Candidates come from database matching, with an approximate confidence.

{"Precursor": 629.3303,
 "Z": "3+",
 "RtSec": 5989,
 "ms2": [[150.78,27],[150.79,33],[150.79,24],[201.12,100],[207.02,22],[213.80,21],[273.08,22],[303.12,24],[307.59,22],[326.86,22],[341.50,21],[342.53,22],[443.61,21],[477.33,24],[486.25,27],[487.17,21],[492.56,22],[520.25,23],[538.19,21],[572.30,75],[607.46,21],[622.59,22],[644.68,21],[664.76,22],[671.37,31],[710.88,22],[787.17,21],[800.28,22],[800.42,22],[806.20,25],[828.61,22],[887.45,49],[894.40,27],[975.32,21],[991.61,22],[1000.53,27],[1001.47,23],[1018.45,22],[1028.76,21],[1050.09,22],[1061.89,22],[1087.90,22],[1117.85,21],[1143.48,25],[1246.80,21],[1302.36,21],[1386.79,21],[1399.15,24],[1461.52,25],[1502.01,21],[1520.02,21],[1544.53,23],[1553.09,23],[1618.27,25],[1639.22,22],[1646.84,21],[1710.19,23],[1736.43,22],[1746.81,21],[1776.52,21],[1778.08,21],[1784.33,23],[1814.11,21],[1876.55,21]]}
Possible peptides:
1) DIATADSIVLSEVPAAADK	90%
Calculated mass: 1884.9680 Da; Mass error: +0.5 ppm; Matched intensity: 19%; Bonds covered: 5 of 18; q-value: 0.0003
Peak annotations: 201.12 a2; 572.30 y6; 887.45 y9; 671.37 y7; 1000.53 y10; 800.42 y8

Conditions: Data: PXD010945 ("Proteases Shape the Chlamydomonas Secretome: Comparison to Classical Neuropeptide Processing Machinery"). Organism of origin: Chlamydomonas reinhardtii. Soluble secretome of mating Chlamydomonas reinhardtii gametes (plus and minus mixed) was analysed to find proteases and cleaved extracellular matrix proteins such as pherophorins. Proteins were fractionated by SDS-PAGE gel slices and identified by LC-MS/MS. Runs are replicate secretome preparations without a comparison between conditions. Experimental condition: material: soluble secretome of mating gametes; extract: SDS-PAGE gel slice, tryptic digest. Enzyme: trypsin. Recorded on Orbitrap Fusion.